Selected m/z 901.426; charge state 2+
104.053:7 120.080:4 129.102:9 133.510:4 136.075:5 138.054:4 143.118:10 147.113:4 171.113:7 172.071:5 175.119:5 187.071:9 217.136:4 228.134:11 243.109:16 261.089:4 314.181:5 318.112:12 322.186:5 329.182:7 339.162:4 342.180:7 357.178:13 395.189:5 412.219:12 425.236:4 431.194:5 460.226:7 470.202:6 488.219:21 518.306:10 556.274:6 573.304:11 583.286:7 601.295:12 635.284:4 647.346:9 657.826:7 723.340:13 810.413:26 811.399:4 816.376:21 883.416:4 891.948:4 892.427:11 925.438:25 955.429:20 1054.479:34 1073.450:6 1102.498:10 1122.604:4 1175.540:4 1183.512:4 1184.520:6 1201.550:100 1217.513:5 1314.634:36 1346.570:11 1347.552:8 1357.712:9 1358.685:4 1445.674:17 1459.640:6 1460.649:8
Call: GLGEMIFEDYETNRK
P(correct): 99%
Modifications: none; Molecular formula: C78H120N20O27S; Calculated mass: 1800.8352 Da; Bond coverage: 11 of 14; Source protein: VWFA domain-containing protein (Celly_2531, F0RIK4)
Ion assignments:
y1 147.113
y4 518.306
y5 647.346
y6 810.413
y7 925.438
y8 1054.479
y9 1201.550
y10 1314.634
y10++ 657.826
y11 1445.674
y11++ 723.340
y13++ 816.376
b2 171.113
b3 228.134
b4 357.178
b5 488.219
b6 601.295
y1-H2O 129.102
y9-NH3 1184.520
b4-H2O 339.162
b5-H2O 470.202
b6-H2O 583.286
a2 143.118
a4 329.182
a5 460.226
a6 573.304
prec-H2O++ 892.427
GE internal 187.071
EM internal 261.089
GEM internal 318.112
LGEM internal 431.194
imm M 104.053
imm F 120.080
imm Y 136.075

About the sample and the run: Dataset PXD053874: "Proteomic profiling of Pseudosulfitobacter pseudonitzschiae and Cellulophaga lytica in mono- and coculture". The study covers Cellulophaga lytica and Pseudosulfitobacter pseudonitzschiae. Experimental condition: material: cells from agar colonies; medium: RMAR agar (1.2% agar). Digestion was done with trypsin. Fragment spectra were generated by HCD and measured on Orbitrap Exploris 480.